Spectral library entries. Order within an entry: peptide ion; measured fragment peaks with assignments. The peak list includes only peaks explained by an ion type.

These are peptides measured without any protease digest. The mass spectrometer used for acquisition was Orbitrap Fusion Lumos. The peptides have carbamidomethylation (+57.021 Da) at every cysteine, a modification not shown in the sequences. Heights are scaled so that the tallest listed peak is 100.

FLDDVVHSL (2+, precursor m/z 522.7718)
110.07 = 15 immonium H
120.08 = 82 immonium F
201.12 = 2 y2-H2O+
219.13 = 3 y2+
225.10 = 7 int(HS)
229.12 = 2 int(LD)
233.16 = 89 a2+
237.13 = 7 int(VH)
261.16 = 16 b2+
324.17 = 2 int(VHS)
330.13 = 7 int(DDV)
338.18 = 11 y3-H2O+
344.14 = 2 int(LDD)
356.19 = 47 y3+
376.18 = 3 b3+
423.23 = 2 int(VVHS)
429.20 = 4 int(DDVV)
437.25 = 4 y4-H2O+
443.21 = 2 int(LDDV)
451.23 = 3 int(DVVH)
455.26 = 13 y4+
491.21 = 3 b4+
554.33 = 9 y5+
651.34 = 5 y6-H2O+
669.35 = 14 y6+
766.37 = 23 y7-H2O+
784.38 = 100 y7+
879.45 = 4 y8-H2O+
897.47 = 34 y8+
Match probability: 99%

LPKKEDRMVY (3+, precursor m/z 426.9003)
136.08 = 24 immonium Y
182.08 = 17 y1+
470.73 = 7 y7++
568.29 = 8 y4+
683.32 = 14 y5+
812.36 = 34 y6+
940.45 = 96 y7+
1068.55 = 49 y8+
1165.60 = 100 y9+
Match probability: 99%

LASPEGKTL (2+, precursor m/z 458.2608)
132.10 = 3 y1+
157.10 = 5 int(SP-CO)
157.13 = 24 a2+
159.08 = 3 int(AS)
167.08 = 2 int(SP-H2O)
185.09 = 5 int(SP)
185.13 = 33 b2+
186.12 = 3 int(GK)
199.11 = 2 int(PE-CO)
227.10 = 5 int(PE)
233.15 = 3 y2+
272.16 = 7 b3+
284.12 = 3 int(PEG)
296.12 = 2 int(SPE-H2O)
297.15 = 2 int(EGK-H2O)
314.13 = 3 int(SPE)
315.17 = 2 int(EGK)
361.24 = 3 y3+
371.15 = 2 int(SPEG)
400.25 = 2 y4-H2O+
412.22 = 15 int(PEGK)
416.21 = 2 int(EGKT)
418.26 = 12 y4+
513.27 = 7 int(PEGKT)
529.30 = 5 y5-H2O+
547.31 = 12 y5+
626.35 = 9 y6-H2O+
644.36 = 100 y6+
713.38 = 17 y7-H2O+
731.39 = 44 y7+
784.42 = 8 b8+
802.43 = 11 y8+
Match probability: 99%

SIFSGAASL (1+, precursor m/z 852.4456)
120.08 = 30 immonium F
201.12 = 15 b2+
216.10 = 9 int(SGA)
219.13 = 10 y2+
287.13 = 30 int(SGAA)
290.17 = 8 y3+
292.13 = 8 int(FSG)
348.19 = 16 b3+
363.16 = 20 int(FSGA)
417.21 = 9 b4-H2O+
418.23 = 13 y5+
435.22 = 11 b4+
474.23 = 37 b5-H2O+
487.25 = 18 y6-H2O+
492.24 = 11 b5+
505.26 = 30 y6+
535.28 = 29 a6+
545.27 = 100 b6-H2O+
563.28 = 51 b6+
606.32 = 26 a7+
616.31 = 93 b7-H2O+
634.32 = 76 b7+
652.33 = 60 y7+
703.34 = 40 b8-H2O+
721.35 = 41 b8+
834.43 = 35 parent-H2O+
Match probability: 99%